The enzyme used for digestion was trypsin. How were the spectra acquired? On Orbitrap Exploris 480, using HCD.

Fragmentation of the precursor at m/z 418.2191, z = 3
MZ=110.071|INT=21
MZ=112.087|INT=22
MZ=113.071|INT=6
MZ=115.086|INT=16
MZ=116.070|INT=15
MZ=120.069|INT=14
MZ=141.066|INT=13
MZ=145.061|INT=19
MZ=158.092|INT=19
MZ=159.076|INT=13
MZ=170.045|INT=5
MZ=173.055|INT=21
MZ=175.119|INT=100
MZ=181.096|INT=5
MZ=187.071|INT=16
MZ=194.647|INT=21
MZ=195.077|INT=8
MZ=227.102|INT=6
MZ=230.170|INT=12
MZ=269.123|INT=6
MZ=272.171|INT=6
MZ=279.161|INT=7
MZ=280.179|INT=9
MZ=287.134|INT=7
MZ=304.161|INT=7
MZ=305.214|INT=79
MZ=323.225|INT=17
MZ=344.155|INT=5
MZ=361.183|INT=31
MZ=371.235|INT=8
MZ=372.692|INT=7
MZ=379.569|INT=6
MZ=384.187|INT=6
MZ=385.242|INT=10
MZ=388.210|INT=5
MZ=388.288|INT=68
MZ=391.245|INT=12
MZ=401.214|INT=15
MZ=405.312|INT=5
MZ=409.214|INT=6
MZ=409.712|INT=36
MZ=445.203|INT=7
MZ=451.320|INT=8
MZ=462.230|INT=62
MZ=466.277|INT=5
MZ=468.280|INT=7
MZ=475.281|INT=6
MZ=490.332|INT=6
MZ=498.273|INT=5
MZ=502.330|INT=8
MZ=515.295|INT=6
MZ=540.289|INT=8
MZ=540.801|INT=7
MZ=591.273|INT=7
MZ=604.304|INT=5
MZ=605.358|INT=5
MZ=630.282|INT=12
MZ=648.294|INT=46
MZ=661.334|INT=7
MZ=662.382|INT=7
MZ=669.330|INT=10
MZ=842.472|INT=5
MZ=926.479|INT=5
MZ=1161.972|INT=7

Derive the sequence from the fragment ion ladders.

From precursor m/z 418.2191 and charge 3+, the neutral mass comes to 1251.635 Da.

y series, C-terminal end first, starting from the mass of water plus a proton (19.018):
y1 175.119: +156.101 = R
y2 304.161: +129.042 = E
y3 361.183: +57.022 = G
y4 462.230: +101.047 = T
y5 591.273: +129.043 = E
y6 648.294: +57.021 = G
From the last y ion up to MH+: 604.35 = unidentified residues

The b-ion series, read from the N-terminus, with a start of 1.007 (one proton):
b2 173.055: +172.048 = a gap consistent with D + G
b3 605.358: +432.303 = K(+304.21)
b4 662.382: +57.024 = G

Combined: {172.048}K[TMTpro]GETGER. These steps give only the mass of each gap.

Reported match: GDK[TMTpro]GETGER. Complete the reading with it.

- GD: calculated 172.048, observed 172.048
Whole peptide: calculated 1251.638 Da, measured 1251.635.

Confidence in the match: confident, 99%
Fragment ions: {"175.119": "y1", "304.161": "y2", "361.183": "y3", "181.096": "y3²⁺", "462.230": "y4", "591.273": "y5", "648.294": "y6", "540.801": "y7²⁺", "173.055": "b2", "605.358": "b3", "662.382": "b4", "158.092": "y1-NH3", "287.134": "y2-NH3", "344.155": "y3-NH3", "445.203": "y4-NH3", "630.282": "y6-H2O", "145.061": "a2", "112.087": "immonium R-NH3", "305.214": "whole tag"}